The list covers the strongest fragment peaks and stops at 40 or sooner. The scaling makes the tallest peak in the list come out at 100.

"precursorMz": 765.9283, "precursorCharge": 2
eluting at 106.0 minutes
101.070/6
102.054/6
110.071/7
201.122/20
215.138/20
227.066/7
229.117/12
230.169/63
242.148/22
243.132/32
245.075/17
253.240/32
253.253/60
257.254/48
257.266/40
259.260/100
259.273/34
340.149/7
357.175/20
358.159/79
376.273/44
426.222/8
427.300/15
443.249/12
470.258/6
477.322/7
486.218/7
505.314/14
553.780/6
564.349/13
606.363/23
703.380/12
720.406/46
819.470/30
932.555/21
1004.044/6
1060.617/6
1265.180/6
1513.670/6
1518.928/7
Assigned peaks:
376.273: y_1 +K[TMT6plex]
505.314: y_2 +E
606.363: y_3 +T
720.406: y_4 +N
819.470: y_5 +V
932.555: y_6 +L
1060.617: y_7 +Q
243.132: b_2 +IE
358.159: b_3 +D
703.380: y_4-NH3
340.149: b_3-H2O
215.138: a_2
357.175: int(DLQ)
470.258: int(DLQL)
486.218: int(EDLQ)
101.070: imm(Q)
102.054: imm(E)
230.169: cleaved tag
Best candidate: IEDLQLVNTEK[TMT6plex] (confidence 99%)
Modified residues: a TMT 6/10/11-plex tag on K11 | Intensity explained: 48% | Backbone bonds with an ion: 9 of 10 | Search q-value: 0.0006 | Source protein: 26S proteasome regulatory subunit T6 (MGAL_10B071667, A0A8B6D762) | Precursor neutral mass: 1529.842 Da

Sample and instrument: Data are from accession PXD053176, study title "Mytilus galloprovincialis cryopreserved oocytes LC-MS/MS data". The sample comes from Mytilus galloprovincialis. Peptides were generated by digestion with trypsin. Tandem mass spectra were obtained on LTQ Orbitrap Elite.